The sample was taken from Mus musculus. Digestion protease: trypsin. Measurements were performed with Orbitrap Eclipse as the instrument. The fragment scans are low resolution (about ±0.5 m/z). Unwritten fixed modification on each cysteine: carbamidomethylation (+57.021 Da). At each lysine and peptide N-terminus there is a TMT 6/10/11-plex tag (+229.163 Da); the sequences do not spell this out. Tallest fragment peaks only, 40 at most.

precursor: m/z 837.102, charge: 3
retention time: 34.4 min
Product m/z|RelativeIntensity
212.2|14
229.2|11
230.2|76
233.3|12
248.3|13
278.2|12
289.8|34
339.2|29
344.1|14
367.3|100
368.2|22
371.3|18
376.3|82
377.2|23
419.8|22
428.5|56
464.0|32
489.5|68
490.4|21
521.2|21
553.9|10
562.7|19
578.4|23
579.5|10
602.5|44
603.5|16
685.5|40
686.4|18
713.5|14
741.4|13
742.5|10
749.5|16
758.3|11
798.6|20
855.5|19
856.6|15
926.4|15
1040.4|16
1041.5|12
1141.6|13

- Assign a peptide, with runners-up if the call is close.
  HPNYNANTYNNDIM(ox)LIK [99%]

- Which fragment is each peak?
  y1 (376.3), y2 (489.5), y3 (602.5), y4 (749.5), b1 (367.3), b3 (578.4), b3++ (289.8), b4 (741.4), b4++ (371.3), b5 (855.5), b5++ (428.5), b6 (926.4), b6++ (464.0), b7 (1040.4), b8 (1141.6), a1 (339.2), b11-NH3++ or b11-H2O++ (758.3), b1 isotope (368.2), y1 isotope (377.2), y2 isotope (490.4), b3 isotope (579.5), b7 isotope (1041.5)

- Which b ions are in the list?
  b1, b3, b4, b5, b6, b7 and b8.

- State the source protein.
  trypsin (Prss3b, Q9CPN9), residues 97 to 113.